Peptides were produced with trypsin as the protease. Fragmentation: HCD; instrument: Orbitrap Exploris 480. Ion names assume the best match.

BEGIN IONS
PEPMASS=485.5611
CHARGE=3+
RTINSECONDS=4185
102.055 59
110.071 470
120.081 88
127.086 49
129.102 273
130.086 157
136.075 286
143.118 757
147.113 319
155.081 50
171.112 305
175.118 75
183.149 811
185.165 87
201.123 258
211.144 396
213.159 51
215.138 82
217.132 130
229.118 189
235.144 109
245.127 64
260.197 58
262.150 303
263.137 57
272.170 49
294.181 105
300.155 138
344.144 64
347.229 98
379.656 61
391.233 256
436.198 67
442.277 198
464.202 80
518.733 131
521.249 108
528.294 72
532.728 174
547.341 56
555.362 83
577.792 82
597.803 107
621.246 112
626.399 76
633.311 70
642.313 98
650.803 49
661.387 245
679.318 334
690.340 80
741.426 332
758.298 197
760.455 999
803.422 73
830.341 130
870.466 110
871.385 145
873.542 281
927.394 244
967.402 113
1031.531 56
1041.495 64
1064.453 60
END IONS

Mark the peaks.
y1 +K = 147.113, y2 +F = 294.181, y3 +P = 391.233, y4 +H = 528.294, y10^2+ = 650.803, y11^2+ +G = 679.318, b2 +PG = 155.081, b8 = 927.394, b8^2+ = 464.202, b9 +H = 1064.453, b9^2+ = 532.728, y1-18 = 129.102, y1-17 = 130.086, a2 = 127.086, imm(E) = 102.055, imm(H) = 110.071, imm(F) = 120.081

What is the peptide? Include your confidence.
1. PGWRDEADHPFK	0.90